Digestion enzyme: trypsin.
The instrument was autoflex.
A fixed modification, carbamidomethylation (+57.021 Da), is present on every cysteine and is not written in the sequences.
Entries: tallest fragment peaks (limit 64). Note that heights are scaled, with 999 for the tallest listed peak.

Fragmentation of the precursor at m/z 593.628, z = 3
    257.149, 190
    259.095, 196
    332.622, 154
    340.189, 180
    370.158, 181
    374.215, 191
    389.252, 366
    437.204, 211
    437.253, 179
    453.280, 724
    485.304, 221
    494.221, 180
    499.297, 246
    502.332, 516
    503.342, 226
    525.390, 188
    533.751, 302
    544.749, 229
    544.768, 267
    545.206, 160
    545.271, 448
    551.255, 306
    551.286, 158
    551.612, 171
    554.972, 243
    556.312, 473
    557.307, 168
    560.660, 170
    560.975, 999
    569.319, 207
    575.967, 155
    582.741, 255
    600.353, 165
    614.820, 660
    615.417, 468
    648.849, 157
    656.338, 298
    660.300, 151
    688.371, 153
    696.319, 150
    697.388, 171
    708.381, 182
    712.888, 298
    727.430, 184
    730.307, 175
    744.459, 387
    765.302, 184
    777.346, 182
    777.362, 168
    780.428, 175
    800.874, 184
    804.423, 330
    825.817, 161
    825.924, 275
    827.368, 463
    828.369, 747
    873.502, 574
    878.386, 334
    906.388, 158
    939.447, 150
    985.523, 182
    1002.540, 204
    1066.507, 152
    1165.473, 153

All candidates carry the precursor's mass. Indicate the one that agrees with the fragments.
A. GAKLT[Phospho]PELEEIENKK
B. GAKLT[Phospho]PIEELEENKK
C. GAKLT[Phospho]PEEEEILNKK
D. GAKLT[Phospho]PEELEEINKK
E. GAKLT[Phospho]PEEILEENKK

C, that is, GAKLT[Phospho]PEEEEILNKK. b and y ions matched in the spectrum: 6 for A, 4 for B, 13 for C, 10 for D and 9 for E.

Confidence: high, 99%
Annotated peaks: [(340.189, "b7-H3PO4 2+"), (389.252, "y3"), (437.253, "y7 2+"), (453.280, "b5-H3PO4"), (485.304, "y4-NH3"), (502.332, "y4"), (533.751, "b10-H3PO4 2+"), (551.255, "b5"), (560.975, "prec-H3PO4 3+"), (582.741, "b10 2+"), (614.820, "y10 2+"), (615.417, "y5"), (656.338, "y11-H3PO4 2+"), (696.319, "y11-H2O 2+"), (712.888, "y12-H3PO4 2+"), (727.430, "y6-NH3"), (744.459, "y6"), (777.346, "b7"), (825.924, "y13 2+"), (873.502, "y7"), (906.388, "b8"), (985.523, "y8-NH3"), (1002.540, "y8"), (1066.507, "b10-H3PO4")]